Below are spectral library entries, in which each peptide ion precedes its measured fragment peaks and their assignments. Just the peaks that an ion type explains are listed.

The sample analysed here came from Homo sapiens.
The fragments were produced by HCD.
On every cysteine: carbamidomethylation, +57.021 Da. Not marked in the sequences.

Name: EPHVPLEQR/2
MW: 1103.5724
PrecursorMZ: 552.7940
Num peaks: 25
110.072 73 imm(H)
175.119 39 y_1
199.108 13 a_2
209.093 15 b_2-H2O
209.140 181 internal-HV-CO
235.120 68 internal-PH
237.135 190 internal-HV
286.151 10 y_2-NH3
303.178 117 y_2
334.189 16 internal-PHV
346.152 225 b_3-H2O
364.162 61 b_3
432.219 12 y_3
435.234 16 a_4
439.747 103 y_7²⁺
445.220 139 b_4-H2O
463.231 30 b_4
488.273 46 y_8²⁺
543.790 183 precursor-H2O²⁺
545.306 15 y_4
625.334 30 y_5-NH3
642.358 999 y_5
741.427 121 y_6
784.406 11 b_7-H2O
878.486 54 y_7
Confidence: 99%

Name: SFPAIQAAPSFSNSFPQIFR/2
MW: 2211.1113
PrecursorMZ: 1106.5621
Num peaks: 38
101.071 48 imm(Q)
120.080 142 imm(F)
141.102 196 internal-PA-CO
167.082 52 internal-PS-H2O
169.097 897 internal-PA
175.118 171 y_1
185.092 83 internal-PS
200.102 134 internal-QA
207.112 168 a_2
226.118 97 internal-PQ
235.107 107 b_2
240.133 77 internal-AAP
242.149 149 internal-IQ
256.126 57 internal-APS
271.140 59 internal-QAA
282.180 319 internal-PAI
313.187 80 internal-AIQ
314.148 92 b_3-H2O
322.187 90 y_2
332.160 214 b_3
339.203 131 internal-PQI
384.223 51 internal-AIQA
385.187 155 b_4-H2O
403.197 202 b_4
410.239 319 internal-PAIQ
436.183 47 internal-SFSN
481.275 193 internal-PAIQA
498.271 58 b_5-H2O
552.313 51 internal-PAIQAA
643.351 118 y_5-NH3
660.382 322 y_5
807.449 54 y_6
894.478 109 y_7
1095.555 132 y_9
1426.707 999 y_12
1497.745 253 y_13
1568.779 203 y_14
1696.832 110 y_15
Confidence: 99%